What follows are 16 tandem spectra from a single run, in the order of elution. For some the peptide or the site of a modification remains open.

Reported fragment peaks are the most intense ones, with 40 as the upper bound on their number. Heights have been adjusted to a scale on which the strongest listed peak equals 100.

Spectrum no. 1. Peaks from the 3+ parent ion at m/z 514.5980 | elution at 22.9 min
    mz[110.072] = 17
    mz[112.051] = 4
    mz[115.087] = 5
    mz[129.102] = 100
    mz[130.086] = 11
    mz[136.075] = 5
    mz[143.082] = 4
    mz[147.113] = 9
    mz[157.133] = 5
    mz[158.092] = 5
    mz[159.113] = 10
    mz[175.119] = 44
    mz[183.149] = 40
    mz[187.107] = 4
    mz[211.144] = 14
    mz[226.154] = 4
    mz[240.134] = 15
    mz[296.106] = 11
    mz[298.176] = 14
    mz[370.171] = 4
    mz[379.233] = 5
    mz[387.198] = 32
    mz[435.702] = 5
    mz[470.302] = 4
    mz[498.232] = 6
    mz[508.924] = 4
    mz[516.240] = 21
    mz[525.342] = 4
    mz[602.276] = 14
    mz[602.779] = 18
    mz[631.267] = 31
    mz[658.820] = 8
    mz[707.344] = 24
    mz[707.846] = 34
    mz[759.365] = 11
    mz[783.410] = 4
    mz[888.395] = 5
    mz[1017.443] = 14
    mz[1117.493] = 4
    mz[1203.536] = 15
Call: KPLSVEEKDEPDR 0.99
PTMs: none | Backbone bonds with an ion: 10 of 12 | Source protein: Histidinol-phosphatase (PANT1444_LOCUS5905, A0A7S0E9V4)
Fragment assignments: 175.119: y_1, 183.149: internal PL-CO, 707.846: y_12++ iso1, 387.198: y_3, 631.267: y_5, 707.344: y_12++, 516.240: y_4, 602.779: y_10++ iso1, 1203.536: y_10, 298.176: internal PLS, 211.144: internal PL, 1017.443: y_8, 602.276: y_10++, 759.365: y_6, 159.113: internal SV-CO, 658.820: y_11++, 498.232: y_4-H2O, 158.092: y_1-NH3, 888.395: y_7, 435.702: y_7-H2O++, 508.924: parent-NH3+++, 187.107: internal SV, 370.171: y_3-NH3, 783.410: b_7, 226.154: b_2, 525.342: b_5

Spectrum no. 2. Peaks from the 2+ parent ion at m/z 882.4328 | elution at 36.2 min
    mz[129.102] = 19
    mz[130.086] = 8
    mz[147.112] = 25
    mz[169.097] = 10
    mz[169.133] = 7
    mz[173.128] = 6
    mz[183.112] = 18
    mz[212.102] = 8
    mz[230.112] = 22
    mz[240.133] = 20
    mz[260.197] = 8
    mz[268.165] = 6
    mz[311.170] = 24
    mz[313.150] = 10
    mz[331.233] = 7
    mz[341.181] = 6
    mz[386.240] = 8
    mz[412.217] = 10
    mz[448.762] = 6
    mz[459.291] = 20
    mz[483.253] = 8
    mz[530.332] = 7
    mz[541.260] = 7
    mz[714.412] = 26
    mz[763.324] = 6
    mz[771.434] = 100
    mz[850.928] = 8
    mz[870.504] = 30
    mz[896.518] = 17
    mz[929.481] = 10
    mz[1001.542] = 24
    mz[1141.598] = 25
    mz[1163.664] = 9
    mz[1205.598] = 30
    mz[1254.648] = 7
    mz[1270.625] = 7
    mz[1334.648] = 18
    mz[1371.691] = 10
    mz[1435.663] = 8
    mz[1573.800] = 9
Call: VTQTEGM(+15.99)MVGPSAGAAIK 0.99
PTMs: oxidation on M7 | Backbone bonds with an ion: 11 of 17 | Source protein: Tryptophan synthase beta chain-like PALP domain-containing protein (PANT1444_LOCUS11588, A0A7S0EPT2)
Fragment assignments: 771.434: y_9, 870.504: y_10, 1205.598: y_13, 714.412: y_8, 147.112: y_1, 1141.598: y_13-CH4SO, 311.170: b_3-H2O, 1001.542: y_11, 230.112: internal TQ, 459.291: y_5, 129.102: y_1-H2O, 1334.648: y_14, 183.112: b_2-H2O, 1371.691: y_15-CH4SO, 313.150: internal GPSA, 412.217: b_4-H2O, 212.102: internal TQ-H2O, 260.197: y_2, 130.086: y_1-NH3, 541.260: b_5-H2O, 530.332: y_6, 331.233: y_3, 341.181: internal VGPS, 763.324: b_7, 173.128: a_2

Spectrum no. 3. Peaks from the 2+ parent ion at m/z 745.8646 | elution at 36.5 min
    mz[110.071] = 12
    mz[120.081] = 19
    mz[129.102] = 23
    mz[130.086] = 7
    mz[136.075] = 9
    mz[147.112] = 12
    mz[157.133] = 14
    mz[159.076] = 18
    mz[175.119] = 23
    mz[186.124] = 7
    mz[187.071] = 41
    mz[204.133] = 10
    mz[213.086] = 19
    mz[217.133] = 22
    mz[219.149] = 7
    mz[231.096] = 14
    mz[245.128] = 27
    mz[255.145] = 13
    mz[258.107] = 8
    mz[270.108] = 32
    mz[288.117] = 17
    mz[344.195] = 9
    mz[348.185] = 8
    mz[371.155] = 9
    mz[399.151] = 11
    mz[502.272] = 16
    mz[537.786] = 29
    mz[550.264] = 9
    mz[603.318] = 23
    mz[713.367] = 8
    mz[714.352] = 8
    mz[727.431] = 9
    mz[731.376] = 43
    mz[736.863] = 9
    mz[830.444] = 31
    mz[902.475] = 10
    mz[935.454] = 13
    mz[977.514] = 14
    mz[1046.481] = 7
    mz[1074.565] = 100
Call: QEGLQGTVQAMNSK 0.90
PTMs: none | Backbone bonds with an ion: 6 of 13 | Source protein: Prefoldin subunit 5 (PANT1444_LOCUS9284, A0A7S0EKD7)
Fragment assignments: 129.102: y_1-H2O, 935.454: y_9, 147.112: y_1, 736.863: parent-H2O++, 550.264: y_5, 258.107: b_2, 714.352: b_7, 348.185: y_3, 1046.481: y_10-NH3, 130.086: y_1-NH3

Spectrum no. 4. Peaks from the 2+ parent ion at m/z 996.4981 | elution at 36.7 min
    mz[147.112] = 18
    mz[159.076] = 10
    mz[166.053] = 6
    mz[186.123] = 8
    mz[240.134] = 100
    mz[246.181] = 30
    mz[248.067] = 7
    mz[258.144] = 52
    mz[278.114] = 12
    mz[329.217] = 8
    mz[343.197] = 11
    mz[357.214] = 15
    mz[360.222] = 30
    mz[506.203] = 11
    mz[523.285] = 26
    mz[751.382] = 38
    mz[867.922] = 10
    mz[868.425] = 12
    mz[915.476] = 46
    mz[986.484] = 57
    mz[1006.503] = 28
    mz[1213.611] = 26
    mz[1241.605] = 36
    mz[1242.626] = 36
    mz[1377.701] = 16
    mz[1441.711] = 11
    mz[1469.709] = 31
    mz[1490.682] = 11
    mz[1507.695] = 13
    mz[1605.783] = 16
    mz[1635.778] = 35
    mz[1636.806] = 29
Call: GTVVEETNRPGTPMYNVK 0.99
PTMs: none | Backbone bonds with an ion: 10 of 17 | Source protein: Tr-type G domain-containing protein (PANT1444_LOCUS1157, A0A7S0E0A0)
Fragment assignments: 240.134: b_3-H2O, 986.484: b_9, 258.144: b_3, 751.382: y_6, 1241.605: b_12, 1635.778: y_14, 1469.709: b_14, 246.181: y_2, 360.222: y_3, 1006.503: y_9, 1213.611: a_12, 523.285: y_4, 147.112: y_1, 1377.701: y_12, 357.214: b_4, 278.114: internal YN, 868.425: y_15++ iso1, 506.203: internal PMYN, 1441.711: a_14, 343.197: y_3-NH3, 867.922: y_15++, 159.076: b_2, 329.217: a_4

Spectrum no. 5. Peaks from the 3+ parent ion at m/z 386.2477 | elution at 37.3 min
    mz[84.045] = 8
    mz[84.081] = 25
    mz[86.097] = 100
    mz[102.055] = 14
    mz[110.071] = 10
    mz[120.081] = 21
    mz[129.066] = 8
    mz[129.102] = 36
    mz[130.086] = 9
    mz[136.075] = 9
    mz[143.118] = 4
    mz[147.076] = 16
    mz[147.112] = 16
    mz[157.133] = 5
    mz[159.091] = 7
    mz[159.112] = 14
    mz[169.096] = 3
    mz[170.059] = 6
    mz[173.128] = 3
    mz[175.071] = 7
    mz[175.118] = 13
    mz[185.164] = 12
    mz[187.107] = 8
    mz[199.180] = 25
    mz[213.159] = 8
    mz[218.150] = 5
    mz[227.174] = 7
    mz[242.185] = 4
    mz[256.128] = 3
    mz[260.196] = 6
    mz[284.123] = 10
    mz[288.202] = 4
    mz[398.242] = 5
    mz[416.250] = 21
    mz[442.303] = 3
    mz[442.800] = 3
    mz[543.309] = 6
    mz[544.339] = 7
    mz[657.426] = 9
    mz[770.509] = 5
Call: SSVLLLKPTAK 0.99
PTMs: none | Backbone bonds with an ion: 8 of 10 | Source protein: Uncharacterized protein (PANT1444_LOCUS13363, A0A7S0HQT4)
Fragment assignments: 86.097: imm(L/I), 129.102: y_1-H2O, 84.081: imm(K-NH3), 199.180: internal LL-CO, 416.250: y_4, 147.076: a_2, 147.112: y_1, 159.112: internal SV-CO, 185.164: internal VL-CO, 130.086: y_1-NH3, 657.426: y_6, 187.107: internal SV, 213.159: internal VL, 175.071: b_2, 227.174: internal LL, 544.339: y_5, 770.509: y_7, 218.150: y_2, 398.242: y_4-H2O, 242.185: internal LK, 256.128: b_3-H2O, 442.303: y_8++, 169.096: internal SV-H2O

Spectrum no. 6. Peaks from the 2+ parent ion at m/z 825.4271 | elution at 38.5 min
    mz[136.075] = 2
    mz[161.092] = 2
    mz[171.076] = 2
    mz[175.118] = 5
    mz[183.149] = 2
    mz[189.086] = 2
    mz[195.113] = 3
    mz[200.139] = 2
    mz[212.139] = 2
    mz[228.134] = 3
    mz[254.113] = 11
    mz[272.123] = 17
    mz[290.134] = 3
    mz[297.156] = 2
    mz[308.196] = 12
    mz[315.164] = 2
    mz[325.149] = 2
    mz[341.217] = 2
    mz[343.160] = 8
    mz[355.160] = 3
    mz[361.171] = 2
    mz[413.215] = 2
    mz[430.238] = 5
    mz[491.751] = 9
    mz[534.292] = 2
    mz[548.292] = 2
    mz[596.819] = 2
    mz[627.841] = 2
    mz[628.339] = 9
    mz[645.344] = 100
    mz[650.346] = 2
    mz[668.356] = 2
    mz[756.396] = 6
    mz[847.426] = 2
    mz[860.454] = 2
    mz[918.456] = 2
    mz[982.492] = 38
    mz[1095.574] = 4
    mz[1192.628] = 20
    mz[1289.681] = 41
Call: STTAPPLPEGAPTPSAR 0.99
PTMs: none | Backbone bonds with an ion: 10 of 16 | Source protein: Ketosynthase family 3 (KS3) domain-containing protein (PANT1444_LOCUS18837, A0A7S0NDG9)
Fragment assignments: 645.344: y_13++, 1289.681: y_13, 982.492: y_10, 1192.628: y_12, 272.123: b_3-H2O, 308.196: internal PPL, 628.339: y_6, 491.751: y_10++, 343.160: b_4-H2O, 756.396: y_8, 175.118: y_1, 430.238: y_4, 1095.574: y_11, 195.113: internal PP, 290.134: b_3, 355.160: internal PEGA, 668.356: b_7, 189.086: b_2, 171.076: b_2-H2O, 596.819: y_12++, 650.346: b_7-H2O, 534.292: internal PPLPE, 548.292: y_11++, 361.171: b_4, 413.215: y_4-NH3, 161.092: a_2

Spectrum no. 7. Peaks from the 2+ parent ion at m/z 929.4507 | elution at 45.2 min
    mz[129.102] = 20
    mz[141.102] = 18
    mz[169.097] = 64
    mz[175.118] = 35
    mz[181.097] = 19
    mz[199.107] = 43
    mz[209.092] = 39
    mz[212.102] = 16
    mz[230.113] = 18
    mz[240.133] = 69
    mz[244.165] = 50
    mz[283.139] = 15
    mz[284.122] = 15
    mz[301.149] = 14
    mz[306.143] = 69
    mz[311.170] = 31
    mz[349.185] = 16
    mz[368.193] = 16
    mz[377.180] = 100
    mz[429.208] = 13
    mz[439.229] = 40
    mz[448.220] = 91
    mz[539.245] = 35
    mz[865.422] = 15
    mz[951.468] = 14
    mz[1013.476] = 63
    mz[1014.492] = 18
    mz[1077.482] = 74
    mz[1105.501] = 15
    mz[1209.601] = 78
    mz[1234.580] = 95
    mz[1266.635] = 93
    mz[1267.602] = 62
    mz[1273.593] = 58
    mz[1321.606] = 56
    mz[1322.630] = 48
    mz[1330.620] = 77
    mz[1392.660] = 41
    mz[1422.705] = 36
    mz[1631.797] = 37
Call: AASAAGVGPVPM(+15.99)TVEEAER 0.90
PTMs: oxidation on M12 | Backbone bonds with an ion: 7 of 18 | Source protein: AP2/ERF domain-containing protein (PANT1444_LOCUS14743, A0A7S0HSM6)
Fragment assignments: 1209.601: y_11-CH4SO, 1330.620: y_12, 1077.482: y_9, 1273.593: y_11, 539.245: y_9++, 175.118: y_1, 311.170: internal GVGP, 230.113: b_3, 212.102: b_3-H2O, 283.139: b_4-H2O, 301.149: b_4, 429.208: b_6

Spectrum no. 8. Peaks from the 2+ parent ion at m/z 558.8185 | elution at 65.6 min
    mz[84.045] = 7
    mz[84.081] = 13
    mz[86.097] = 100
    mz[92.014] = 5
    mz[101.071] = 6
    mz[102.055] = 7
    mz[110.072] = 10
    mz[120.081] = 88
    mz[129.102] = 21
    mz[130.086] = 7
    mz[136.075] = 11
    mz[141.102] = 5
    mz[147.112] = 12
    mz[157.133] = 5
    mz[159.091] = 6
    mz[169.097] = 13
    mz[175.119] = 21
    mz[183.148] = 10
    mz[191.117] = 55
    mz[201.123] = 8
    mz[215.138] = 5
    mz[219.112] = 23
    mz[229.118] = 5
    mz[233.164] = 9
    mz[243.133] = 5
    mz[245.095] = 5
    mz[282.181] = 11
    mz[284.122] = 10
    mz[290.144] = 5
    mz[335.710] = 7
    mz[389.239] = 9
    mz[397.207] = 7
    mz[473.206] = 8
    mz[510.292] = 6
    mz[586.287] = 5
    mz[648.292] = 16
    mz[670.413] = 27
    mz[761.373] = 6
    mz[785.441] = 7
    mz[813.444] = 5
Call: AFIDPAIIEK 0.99
PTMs: none | Backbone bonds with an ion: 5 of 9 | Source protein: prolyl aminopeptidase (PANT1444_LOCUS14180, A0A7S0EYC1)
Fragment assignments: 86.097: imm(L/I), 120.081: imm(F), 191.117: a_2, 670.413: y_6, 219.112: b_2, 129.102: y_1-H2O, 169.097: internal PA, 84.081: imm(K-NH3), 147.112: y_1, 282.181: internal PAI, 284.122: internal DPA, 389.239: y_3, 201.123: internal ID-CO, 84.045: imm(E-H2O), 397.207: internal IDPA, 785.441: y_7, 335.710: y_6++, 102.055: imm(E), 130.086: y_1-NH3, 243.133: internal IE, 215.138: internal IE-CO, 229.118: internal ID, 141.102: internal PA-CO

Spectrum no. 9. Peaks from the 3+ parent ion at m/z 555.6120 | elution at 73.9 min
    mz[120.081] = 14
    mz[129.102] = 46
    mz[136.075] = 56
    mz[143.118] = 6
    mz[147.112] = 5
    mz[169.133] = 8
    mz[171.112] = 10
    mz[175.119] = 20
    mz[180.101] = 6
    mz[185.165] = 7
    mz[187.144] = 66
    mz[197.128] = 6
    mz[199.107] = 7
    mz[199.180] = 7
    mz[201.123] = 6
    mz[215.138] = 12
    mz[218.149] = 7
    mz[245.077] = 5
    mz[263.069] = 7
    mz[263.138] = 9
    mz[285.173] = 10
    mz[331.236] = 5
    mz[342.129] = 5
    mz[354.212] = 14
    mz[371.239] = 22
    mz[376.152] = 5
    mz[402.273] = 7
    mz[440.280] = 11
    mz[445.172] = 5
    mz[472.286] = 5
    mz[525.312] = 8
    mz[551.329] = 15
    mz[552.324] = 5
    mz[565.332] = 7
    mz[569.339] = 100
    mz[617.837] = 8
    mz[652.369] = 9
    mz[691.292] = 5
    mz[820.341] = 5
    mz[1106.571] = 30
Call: LM(+15.99)DSIDEYIPTPVR 0.99
PTMs: oxidation on M2 | Backbone bonds with an ion: 7 of 13 | Source protein: Elongation factor Tu (tufA, G9FI86)
Fragment assignments: 569.339: y_5, 136.075: imm(Y), 371.239: y_3, 175.119: y_1, 551.329: y_5-H2O, 354.212: y_3-NH3, 285.173: y_5++, 171.112: internal PT-CO, 199.107: internal PT, 263.069: internal M(+15.99)D, 201.123: internal SI, 197.128: b_2-CH4SO, 472.286: y_4, 691.292: b_6, 376.152: b_3, 445.172: b_4-H2O, 245.077: internal DE, 820.341: b_7

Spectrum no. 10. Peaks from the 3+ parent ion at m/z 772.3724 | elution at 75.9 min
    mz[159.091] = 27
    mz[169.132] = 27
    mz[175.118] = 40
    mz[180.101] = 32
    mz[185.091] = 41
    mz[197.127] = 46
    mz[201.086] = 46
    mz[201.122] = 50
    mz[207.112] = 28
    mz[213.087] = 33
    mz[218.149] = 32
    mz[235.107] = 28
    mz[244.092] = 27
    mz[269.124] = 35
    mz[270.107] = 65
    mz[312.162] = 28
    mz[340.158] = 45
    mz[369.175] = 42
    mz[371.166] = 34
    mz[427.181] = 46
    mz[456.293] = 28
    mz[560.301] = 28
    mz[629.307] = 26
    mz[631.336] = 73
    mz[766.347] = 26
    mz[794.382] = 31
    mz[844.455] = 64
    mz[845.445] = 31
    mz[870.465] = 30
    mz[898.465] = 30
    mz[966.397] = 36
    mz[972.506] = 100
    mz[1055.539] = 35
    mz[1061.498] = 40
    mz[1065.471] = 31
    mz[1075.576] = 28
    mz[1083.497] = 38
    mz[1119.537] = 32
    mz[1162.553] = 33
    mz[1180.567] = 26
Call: GPNAPDVDMSVLM(+15.99)GANVANEVAK 0.90
PTMs: oxidation on M13 | Backbone bonds with an ion: 10 of 22 | Source protein: Glycerol-3-phosphate dehydrogenase [NAD(+)] (PANT1444_LOCUS14174, A0A7S0EYM2)
Fragment assignments: 972.506: y_10, 631.336: y_6, 844.455: y_8, 201.122: y_2-NH3, 427.181: internal PDVD, 340.158: b_4, 185.091: internal PD-CO, 1083.497: b_11, 966.397: b_10-H2O, 269.124: b_3, 1055.539: y_11-CH4SO, 213.087: internal PD, 1119.537: y_11, 218.149: y_2, 1065.471: b_11-H2O, 898.465: y_9-NH3, 560.301: y_5, 244.092: internal NE, 766.347: b_8

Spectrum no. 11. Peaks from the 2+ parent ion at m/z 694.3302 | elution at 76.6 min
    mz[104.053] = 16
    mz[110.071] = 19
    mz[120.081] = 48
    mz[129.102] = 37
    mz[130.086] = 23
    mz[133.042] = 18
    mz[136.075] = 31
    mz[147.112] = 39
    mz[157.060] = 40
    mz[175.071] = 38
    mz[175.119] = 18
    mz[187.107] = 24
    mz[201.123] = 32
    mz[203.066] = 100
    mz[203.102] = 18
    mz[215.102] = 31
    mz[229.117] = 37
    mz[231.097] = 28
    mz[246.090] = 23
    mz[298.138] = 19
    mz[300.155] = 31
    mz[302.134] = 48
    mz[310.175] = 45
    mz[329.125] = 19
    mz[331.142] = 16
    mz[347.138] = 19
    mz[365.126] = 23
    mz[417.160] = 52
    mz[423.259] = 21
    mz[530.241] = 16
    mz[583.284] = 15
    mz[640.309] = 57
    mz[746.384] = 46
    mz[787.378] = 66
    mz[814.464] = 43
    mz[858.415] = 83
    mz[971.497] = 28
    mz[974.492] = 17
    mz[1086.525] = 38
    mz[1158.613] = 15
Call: SDVDLAFGC(+57.02)LYK 0.99
PTMs: carbamidomethylation on C9 | Backbone bonds with an ion: 10 of 11
Fragment assignments: 203.066: b_2, 858.415: y_7, 787.378: y_6, 640.309: y_5, 417.160: b_4, 302.134: b_3, 120.081: imm(F), 310.175: y_2, 147.112: y_1, 1086.525: y_9, 175.071: a_2, 129.102: y_1-H2O, 229.117: internal DL, 201.123: internal DL-CO, 215.102: internal DV, 300.155: internal DLA, 136.075: imm(Y), 971.497: y_8, 187.107: internal DV-CO, 130.086: y_1-NH3, 365.126: internal FGC(+57.02), 423.259: y_3, 133.042: imm(C(cam)), 331.142: internal GC(+57.02)L, 530.241: b_5, 583.284: y_4

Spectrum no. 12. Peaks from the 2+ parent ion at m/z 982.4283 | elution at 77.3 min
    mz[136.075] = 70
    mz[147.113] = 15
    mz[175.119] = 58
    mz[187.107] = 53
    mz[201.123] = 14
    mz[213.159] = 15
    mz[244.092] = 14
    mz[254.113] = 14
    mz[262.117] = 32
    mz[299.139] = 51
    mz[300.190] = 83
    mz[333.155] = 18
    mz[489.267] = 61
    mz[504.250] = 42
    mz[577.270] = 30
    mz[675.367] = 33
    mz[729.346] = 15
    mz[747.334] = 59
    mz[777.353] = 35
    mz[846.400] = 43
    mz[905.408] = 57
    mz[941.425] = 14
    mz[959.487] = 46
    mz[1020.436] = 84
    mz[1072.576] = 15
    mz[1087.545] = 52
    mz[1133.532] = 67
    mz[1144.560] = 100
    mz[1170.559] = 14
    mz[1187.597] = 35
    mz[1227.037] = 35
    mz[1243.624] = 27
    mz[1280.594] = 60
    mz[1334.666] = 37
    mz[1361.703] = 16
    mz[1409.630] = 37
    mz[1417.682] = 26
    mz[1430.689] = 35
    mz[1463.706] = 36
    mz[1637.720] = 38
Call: YYGGNEFIDQAEELC(+57.02)R 0.99
PTMs: carbamidomethylation on C15 | Backbone bonds with an ion: 9 of 15
Fragment assignments: 1020.436: y_8, 136.075: imm(Y), 1133.532: y_9, 1280.594: y_10, 175.119: y_1, 905.408: y_7, 299.139: a_2, 1637.720: y_14, 1409.630: y_11, 777.353: y_6, 577.270: y_4
Likely interfering peptide: SVLVM(+15.99)SSVGPWESVGGDIK [z=2] - 147.113: y_1, 187.107: b_2, 300.190: b_3, 489.267: y_5, 675.367: y_7, 1144.560: y_11, 1243.624: y_12, 1417.682: y_14

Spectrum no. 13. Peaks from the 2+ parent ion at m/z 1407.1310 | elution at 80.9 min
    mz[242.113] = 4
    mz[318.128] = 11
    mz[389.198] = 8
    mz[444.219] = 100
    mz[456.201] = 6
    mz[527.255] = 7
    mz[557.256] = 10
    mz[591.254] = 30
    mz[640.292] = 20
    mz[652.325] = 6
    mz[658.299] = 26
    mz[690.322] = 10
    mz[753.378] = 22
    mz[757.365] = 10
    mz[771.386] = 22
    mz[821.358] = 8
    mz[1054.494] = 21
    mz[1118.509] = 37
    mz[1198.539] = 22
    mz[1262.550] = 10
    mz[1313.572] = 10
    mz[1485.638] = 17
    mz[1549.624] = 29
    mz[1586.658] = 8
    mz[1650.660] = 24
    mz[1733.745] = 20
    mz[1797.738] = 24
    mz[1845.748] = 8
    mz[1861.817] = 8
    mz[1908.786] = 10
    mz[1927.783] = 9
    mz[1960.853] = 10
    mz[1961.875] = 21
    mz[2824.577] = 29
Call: TTDVTGTIVQFTGDDGSPAEMVM(+15.99)PGDR 0.90
PTMs: oxidation on M23 | Backbone bonds with an ion: 9 of 26 | Source protein: Elongation factor Tu (tufA, G9FI86)
Fragment assignments: 444.219: y_4, 591.254: y_5, 1549.624: y_15, 658.299: b_7-H2O, 1650.660: y_16, 1797.738: y_17, 771.386: b_8-H2O, 1054.494: y_10-CH4SO, 1733.745: y_17-CH4SO, 318.128: b_3, 1908.786: y_18-NH3, 757.365: y_7-CH4SO, 557.256: b_6-H2O, 690.322: y_6, 1262.550: y_12, 1313.572: y_13-CH4SO, 821.358: y_7, 527.255: y_5-CH4SO, 242.113: internal GSP

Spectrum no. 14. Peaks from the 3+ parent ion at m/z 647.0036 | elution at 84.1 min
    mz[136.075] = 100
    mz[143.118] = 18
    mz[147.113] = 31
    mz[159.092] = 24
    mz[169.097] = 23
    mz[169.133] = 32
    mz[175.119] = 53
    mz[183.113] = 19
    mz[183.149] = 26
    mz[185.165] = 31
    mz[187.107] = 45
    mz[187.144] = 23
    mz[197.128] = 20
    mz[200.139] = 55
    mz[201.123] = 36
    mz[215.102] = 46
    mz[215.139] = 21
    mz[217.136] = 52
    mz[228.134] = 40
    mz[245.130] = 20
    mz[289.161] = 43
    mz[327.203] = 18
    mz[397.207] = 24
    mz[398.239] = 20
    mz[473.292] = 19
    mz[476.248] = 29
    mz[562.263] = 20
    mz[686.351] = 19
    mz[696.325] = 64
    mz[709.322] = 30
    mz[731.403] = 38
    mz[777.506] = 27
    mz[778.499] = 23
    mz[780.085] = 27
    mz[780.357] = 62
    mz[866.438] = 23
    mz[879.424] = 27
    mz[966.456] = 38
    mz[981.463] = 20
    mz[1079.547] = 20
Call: NIVAIGAGYVDGLGYGGNTK 0.90
PTMs: none | Backbone bonds with an ion: 8 of 19
Fragment assignments: 136.075: imm(Y), 696.325: y_7, 200.139: a_2, 228.134: b_2, 147.113: y_1, 476.248: y_5, 866.438: y_9, 981.463: y_10, 398.239: b_4, 327.203: b_3

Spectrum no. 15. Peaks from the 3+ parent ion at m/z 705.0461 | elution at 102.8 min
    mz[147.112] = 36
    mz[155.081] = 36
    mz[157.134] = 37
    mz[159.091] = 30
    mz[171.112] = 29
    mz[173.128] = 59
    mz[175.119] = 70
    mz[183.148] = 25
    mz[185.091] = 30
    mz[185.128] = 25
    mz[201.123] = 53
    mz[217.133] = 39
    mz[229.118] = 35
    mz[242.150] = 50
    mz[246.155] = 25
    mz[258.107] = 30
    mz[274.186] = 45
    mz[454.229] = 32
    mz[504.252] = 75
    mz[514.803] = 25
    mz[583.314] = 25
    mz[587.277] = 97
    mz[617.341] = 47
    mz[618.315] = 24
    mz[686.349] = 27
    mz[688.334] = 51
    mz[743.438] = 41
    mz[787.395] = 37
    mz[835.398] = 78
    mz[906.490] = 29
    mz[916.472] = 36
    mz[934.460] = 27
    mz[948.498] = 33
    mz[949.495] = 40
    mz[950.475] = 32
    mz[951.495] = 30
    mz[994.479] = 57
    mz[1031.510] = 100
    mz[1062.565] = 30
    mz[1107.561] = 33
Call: TVAAM(+15.99)DLLVPGIGELIGGSQR 0.90
PTMs: oxidation on M5 | Backbone bonds with an ion: 5 of 20 | Source protein: asparagine--tRNA ligase (PANT1444_LOCUS1679, A0A7S0DYW5)
Fragment assignments: 504.252: y_5, 175.119: y_1, 173.128: a_2, 201.123: b_2, 242.150: internal VAA, 617.341: y_6, 916.472: y_9, 948.498: y_19-NH3++, 454.229: internal PGIGE, 583.314: y_12-H2O++

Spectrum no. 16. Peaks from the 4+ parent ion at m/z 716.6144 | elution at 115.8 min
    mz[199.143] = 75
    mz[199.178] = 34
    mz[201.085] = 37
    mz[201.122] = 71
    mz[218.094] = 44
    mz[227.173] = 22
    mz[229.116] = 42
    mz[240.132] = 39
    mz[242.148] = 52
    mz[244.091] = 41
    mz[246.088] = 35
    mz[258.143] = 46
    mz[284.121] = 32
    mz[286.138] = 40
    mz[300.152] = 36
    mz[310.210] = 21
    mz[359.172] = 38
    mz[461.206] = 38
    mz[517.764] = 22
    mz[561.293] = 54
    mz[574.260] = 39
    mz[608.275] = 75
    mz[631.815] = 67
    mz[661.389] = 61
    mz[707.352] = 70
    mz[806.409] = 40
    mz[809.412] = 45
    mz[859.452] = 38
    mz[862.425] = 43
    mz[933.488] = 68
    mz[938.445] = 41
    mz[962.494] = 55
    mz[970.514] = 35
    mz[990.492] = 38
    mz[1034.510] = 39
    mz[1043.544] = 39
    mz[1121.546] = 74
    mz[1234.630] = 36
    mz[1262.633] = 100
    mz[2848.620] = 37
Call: NMISGAAQADVALLM(+15.99)VPADGNFTTAIQK 0.60
Fragment assignments: 1262.633: y_12, 631.815: y_12++, 661.389: y_6, 962.494: y_9-NH3, 258.143: y_2-NH3, 218.094: a_2, 244.091: internal ADG, 286.138: internal ADV, 574.260: b_6, 359.172: b_3, 246.088: b_2, 284.121: internal PAD

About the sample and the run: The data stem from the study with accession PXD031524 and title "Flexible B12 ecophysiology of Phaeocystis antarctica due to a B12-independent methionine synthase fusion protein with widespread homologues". The sample comes from Phaeocystis antarctica. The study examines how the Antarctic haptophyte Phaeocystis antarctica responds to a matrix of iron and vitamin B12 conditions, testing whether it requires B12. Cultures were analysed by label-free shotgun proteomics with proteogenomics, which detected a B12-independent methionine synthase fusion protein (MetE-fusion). Proteolytic enzyme: trypsin. The instrument used was Q Exactive.